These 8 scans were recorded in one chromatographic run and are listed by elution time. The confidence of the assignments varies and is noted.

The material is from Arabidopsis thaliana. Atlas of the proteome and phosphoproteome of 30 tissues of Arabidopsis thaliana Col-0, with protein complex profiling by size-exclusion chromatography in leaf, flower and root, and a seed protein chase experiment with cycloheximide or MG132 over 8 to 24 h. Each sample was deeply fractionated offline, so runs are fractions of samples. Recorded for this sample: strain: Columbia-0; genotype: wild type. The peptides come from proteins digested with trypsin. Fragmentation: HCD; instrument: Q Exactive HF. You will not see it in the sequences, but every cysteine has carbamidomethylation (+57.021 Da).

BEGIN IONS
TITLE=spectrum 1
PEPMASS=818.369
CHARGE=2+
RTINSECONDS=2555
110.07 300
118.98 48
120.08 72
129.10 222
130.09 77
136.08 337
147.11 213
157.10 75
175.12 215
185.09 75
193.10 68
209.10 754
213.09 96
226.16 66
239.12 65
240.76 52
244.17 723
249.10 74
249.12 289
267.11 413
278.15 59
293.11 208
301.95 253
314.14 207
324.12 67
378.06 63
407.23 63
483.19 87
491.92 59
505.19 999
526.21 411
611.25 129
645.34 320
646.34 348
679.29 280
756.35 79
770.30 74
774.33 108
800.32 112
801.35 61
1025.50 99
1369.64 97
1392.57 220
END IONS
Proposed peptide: HETDQPTADAYYPK
ID confidence: 99%
Modified residues: none
Elemental formula: C72H102N18O26
Matched intensity: 38%
Neutral mass: 1634.723 Da
Marked peaks:
244.17: y2
267.11: b2
136.08: imm. Y
110.07: imm. H
129.10: y1-H2O
1392.57: b12
147.11: y1
611.25: b5
1025.50: y9
1369.64: y12
483.19: b4
756.35: y6
130.09: y1-NH3
249.10: b2-H2O
226.16: y2-H2O
239.12: a2
407.23: y3

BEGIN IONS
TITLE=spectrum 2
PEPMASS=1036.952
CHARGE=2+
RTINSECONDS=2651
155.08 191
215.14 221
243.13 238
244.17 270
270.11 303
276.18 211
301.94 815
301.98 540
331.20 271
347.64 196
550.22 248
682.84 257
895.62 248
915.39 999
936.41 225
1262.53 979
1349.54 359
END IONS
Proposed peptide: ELPDGPNSPTESTEGDDSPK via the M+1 peak
ID confidence: 60%
Also possible: another sequence or form - 40%
Neutral mass: 2071.889 Da (M+1 peak)
Marked peaks:
915.39: y18^2
1262.53: y12
270.11: internal-PDG
331.20: y3
244.17: y2
243.13: b2
215.14: a2
155.08: internal-GP

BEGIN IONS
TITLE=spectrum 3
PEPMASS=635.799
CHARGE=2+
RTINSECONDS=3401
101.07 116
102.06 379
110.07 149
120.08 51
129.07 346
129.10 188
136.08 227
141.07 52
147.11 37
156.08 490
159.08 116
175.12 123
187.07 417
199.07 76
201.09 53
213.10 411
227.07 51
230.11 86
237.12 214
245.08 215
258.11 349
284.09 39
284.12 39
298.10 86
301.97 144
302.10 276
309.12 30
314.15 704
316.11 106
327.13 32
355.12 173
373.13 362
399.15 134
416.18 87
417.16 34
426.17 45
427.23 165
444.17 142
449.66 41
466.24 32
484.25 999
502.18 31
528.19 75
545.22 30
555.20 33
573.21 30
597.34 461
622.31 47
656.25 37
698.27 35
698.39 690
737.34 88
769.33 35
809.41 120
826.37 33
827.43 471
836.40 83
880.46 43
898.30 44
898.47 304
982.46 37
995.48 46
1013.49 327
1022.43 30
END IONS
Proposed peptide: AGEDAETLGLTGH
ID confidence: 99%
Modified residues: none
Elemental formula: C52H83N15O22
Matched intensity: 83%
Neutral mass: 1269.583 Da
Marked peaks:
484.25: y5
314.15: y3
698.39: y7
156.08: y1
827.43: y8
597.34: y6
187.07: internal-GE
213.10: y2
102.06: imm. E
373.13: b4
258.11: b3
129.07: b2
1013.49: y10
898.47: y9
302.10: internal-GED
245.08: internal-ED
355.12: b4-H2O
427.23: y4
110.07: imm. H
444.17: b5
809.41: y8-H2O
101.07: a2
159.08: internal-TG
316.11: internal-EDA
416.18: a5
230.11: a3
298.10: internal-EDA-H2O
201.09: internal-AE
141.07: internal-TG-H2O
227.07: internal-ED-H2O
995.48: y10-H2O
426.17: b5-H2O
880.46: y9-H2O
284.09: internal-GED-H2O
656.25: b7-H2O
769.33: b8-H2O
417.16: internal-DAET
826.37: b9-H2O
555.20: b6-H2O
466.24: y5-H2O
545.22: a6
573.21: b6

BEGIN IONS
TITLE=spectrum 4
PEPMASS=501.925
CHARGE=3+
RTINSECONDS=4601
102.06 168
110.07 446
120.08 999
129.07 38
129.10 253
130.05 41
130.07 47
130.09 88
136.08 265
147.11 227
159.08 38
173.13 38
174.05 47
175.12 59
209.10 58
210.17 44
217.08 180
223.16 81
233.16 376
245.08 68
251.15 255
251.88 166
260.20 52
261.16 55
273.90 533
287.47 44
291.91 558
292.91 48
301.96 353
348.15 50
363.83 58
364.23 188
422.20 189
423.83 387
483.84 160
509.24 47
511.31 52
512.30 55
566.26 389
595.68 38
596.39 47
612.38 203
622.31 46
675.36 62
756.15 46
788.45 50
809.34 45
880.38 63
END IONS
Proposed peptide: FLLHLAGGEGSGW[Dioxidation]K
ID confidence: 90%
Modified residues: dioxidation on W13
Elemental formula: C69H102N18O20
Matched intensity: 47%
Neutral mass: 1502.753 Da
Marked peaks:
120.08: imm. F
110.07: imm. H
566.26: y5
233.16: a2
129.10: y1-H2O
147.11: y1
422.20: y3
364.23: internal-LLH
102.06: imm. E
130.09: y1-NH3
880.38: y9
261.16: b2
511.31: b4
348.15: y6^2
509.24: y4
622.31: y12^2
809.34: y8

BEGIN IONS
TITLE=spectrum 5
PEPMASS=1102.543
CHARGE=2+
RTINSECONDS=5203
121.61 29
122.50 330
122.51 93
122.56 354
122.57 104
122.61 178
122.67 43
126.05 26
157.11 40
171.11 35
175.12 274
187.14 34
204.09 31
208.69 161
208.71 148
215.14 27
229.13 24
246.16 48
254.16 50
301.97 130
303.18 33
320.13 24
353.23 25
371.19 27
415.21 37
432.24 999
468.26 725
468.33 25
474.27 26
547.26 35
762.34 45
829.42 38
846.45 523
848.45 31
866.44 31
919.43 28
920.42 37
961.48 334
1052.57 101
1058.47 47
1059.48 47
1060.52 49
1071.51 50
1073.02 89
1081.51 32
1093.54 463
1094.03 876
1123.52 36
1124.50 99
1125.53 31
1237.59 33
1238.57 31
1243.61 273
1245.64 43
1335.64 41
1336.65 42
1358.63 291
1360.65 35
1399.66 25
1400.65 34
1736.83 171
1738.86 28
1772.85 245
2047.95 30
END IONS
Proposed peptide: RPVDANNVYVDDSLVDWAR
ID confidence: 99%
Modified residues: none
Elemental formula: C96H146N28O32
Matched intensity: 66%
Neutral mass: 2203.071 Da
Marked peaks:
432.24: y3
1094.03: parent-NH3^2
468.26: b4
846.45: y7
1093.54: parent-H2O^2
961.48: y8
1358.63: b12
175.12: y1
1243.61: b11
1772.85: b16
1736.83: y15
254.16: b2
246.16: y2
1059.48: y9-NH3
157.11: y1-H2O
829.42: b15^2
415.21: y3-NH3
547.26: y4
848.45: b8-H2O
353.23: b3
229.13: y2-NH3

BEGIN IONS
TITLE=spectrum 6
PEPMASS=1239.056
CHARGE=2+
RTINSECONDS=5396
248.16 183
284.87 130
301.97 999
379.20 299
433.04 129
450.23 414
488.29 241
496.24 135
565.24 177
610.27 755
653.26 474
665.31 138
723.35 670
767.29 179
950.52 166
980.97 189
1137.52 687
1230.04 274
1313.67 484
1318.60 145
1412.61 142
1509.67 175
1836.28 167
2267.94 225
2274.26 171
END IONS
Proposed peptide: SDPTDHNSINSEDDLLLCAMTK via the M+1 peak
ID confidence: 90%
Modified residues: only the fixed ones
Elemental formula: C100H162N28O41S2
Matched intensity: 58%
Neutral mass: 2476.097 Da (M+1 peak)
Marked peaks:
610.27: y5
1137.52: y20^2
723.35: y6
653.26: b6
450.23: y4
379.20: y3
1230.04: parent-NH3^2
980.97: y17^2
248.16: y2
767.29: b7
565.24: internal-PTDHN
1509.67: y13

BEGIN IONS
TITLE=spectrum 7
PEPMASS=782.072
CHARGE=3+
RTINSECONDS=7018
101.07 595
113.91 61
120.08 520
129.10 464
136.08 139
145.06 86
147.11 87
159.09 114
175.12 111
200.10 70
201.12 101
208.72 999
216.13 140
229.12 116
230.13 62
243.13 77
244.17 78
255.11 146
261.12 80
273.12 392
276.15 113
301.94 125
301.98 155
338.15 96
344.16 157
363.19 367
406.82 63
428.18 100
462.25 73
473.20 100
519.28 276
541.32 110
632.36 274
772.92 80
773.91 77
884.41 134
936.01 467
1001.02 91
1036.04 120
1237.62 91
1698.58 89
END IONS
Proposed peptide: GSQAEPYLTHLSQWILGVSKE via the M+1 peak
ID confidence: 90%
Modified residues: none
Elemental formula: C106H163N27O33
Matched intensity: 45%
Neutral mass: 2343.194 Da (M+1 peak)
Marked peaks:
101.07: imm. Q
936.01: y16^2
273.12: b3
363.19: y3
519.28: y5
632.36: y6
344.16: b4
255.11: b3-H2O
136.08: imm. Y
1036.04: y18^2
159.09: imm. W
276.15: y2
473.20: b5
145.06: b2
462.25: y4

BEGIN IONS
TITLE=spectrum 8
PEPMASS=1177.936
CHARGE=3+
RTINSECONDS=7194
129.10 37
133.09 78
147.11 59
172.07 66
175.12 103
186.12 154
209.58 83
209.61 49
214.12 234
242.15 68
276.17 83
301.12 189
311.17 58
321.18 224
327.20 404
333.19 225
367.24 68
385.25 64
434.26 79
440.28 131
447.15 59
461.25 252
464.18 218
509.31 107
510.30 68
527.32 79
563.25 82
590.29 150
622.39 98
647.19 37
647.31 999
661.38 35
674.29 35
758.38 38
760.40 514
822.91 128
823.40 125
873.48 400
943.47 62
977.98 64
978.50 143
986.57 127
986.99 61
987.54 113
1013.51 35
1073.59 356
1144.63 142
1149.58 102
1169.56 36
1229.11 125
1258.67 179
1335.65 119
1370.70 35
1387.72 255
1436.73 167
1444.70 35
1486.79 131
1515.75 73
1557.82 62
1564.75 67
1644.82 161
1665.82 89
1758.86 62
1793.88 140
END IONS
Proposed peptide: NVLLSIESDKTDEAELQSAVENASLLLGEQGTR via the M+2 peak
ID confidence: 99%
Modified residues: none
Elemental formula: C148H249N41O58
Matched intensity: 70%
Neutral mass: 3530.786 Da (M+2 peak)
Marked peaks:
647.31: y6
760.40: y7
327.20: b3
873.48: y8
1073.59: y10
1387.72: y13
461.25: y4
214.12: b2
333.19: y3
1258.67: y12
1644.82: b15
186.12: a2
590.29: y5
1144.63: y11
440.28: b4
1486.79: y14
822.91: b15^2
986.57: y9
1229.11: b23^2
509.31: b5-H2O
175.12: y1
622.39: b6-H2O
276.17: y2
527.32: b5
1515.75: b14
242.15: internal-LQ
977.98: b18-H2O^2
385.25: internal-ASLL
943.47: b17^2
1557.82: y15
986.99: b18^2
758.38: b14^2
1370.70: y13-NH3
1444.70: b13
1013.51: b19-H2O^2